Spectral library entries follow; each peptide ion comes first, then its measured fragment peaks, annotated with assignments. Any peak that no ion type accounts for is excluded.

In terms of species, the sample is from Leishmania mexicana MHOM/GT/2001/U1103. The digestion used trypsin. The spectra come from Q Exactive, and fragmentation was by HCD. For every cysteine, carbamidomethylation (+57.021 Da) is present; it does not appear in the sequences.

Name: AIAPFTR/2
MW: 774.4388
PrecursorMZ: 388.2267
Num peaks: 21
185.129 45 b2
217.133 16 int(PF-CO)
245.129 9 int(PF)
249.123 4 int(FT)
256.165 2 b3
259.140 11 y2-NH3
260.647 31 y4 2+
276.167 16 y2
316.166 3 int(APF)
328.164 2 int(PFT-H2O)
346.175 5 int(PFT)
406.208 8 y3-NH3
417.213 2 int(APFT)
423.235 44 y3
502.277 3 y4-H2O
503.261 15 y4-NH3
520.287 90 y4
573.314 6 y5-H2O
574.300 10 y5-NH3
591.324 100 y5
704.407 2 y6
Match probability: 99%

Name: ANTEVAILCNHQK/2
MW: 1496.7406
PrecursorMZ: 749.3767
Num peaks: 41
186.087 61 b2
198.088 17 int(NT-H2O)
203.103 14 int(TE-CO)
213.087 16 int(TE-H2O)
216.098 25 int(NT)
231.097 52 int(TE)
252.108 8 int(NH)
257.162 14 y2-H2O
258.145 22 y2-NH3
266.124 21 int(HQ)
269.124 62 b3-H2O
274.122 14 int(LC)
275.171 17 y2
287.134 42 b3
312.155 9 int(TEV-H2O)
327.130 18 int(NTE-H2O)
330.165 23 int(TEV)
345.140 8 int(NTE)
398.167 46 b4-H2O
399.155 17 b4-NH3
412.140 19 int(CNH)
412.231 50 y3
416.178 24 b4
497.230 27 b5-H2O
498.223 8 b5-NH3
509.246 19 y4-NH3
525.226 21 int(LCNH)
526.276 26 y4
569.258 8 b6-NH3
669.279 24 y5-NH3
681.353 18 b7-H2O
686.300 49 y5
782.363 29 y6-NH3
799.388 100 y6
895.447 8 y7-NH3
912.467 60 y7
966.497 26 y8-NH3
983.508 92 y8
1065.548 16 y9-NH3
1082.579 42 y9
1211.633 12 y10
Match probability: 99%

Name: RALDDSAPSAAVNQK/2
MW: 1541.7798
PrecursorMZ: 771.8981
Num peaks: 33
185.093 5 int(PS)
211.117 6 b2-NH3
243.108 21 int(NQ)
257.160 21 y2-H2O
258.145 55 y2-NH3
275.171 19 y2
300.155 7 int(ALD)
327.166 19 int(APSA)
372.187 24 y3-NH3
389.214 34 y3
439.232 7 b4-NH3
448.216 8 b9-H2O 2+
456.255 52 b4
483.734 11 b10-H2O 2+
488.280 9 y4
554.256 20 b5-NH3
571.282 51 b5
640.310 6 b6-H2O
658.316 8 b6
701.358 22 a7
729.353 77 b7
763.386 7 p-NH3 2+
814.443 8 y8
913.441 19 b9
956.477 31 a10
984.463 38 b10
1027.510 46 a11
1038.504 7 b11-NH3
1055.508 82 b11
1087.541 7 y11
1126.588 100 a12
1154.594 37 b12
1268.627 33 b13
Match probability: 99%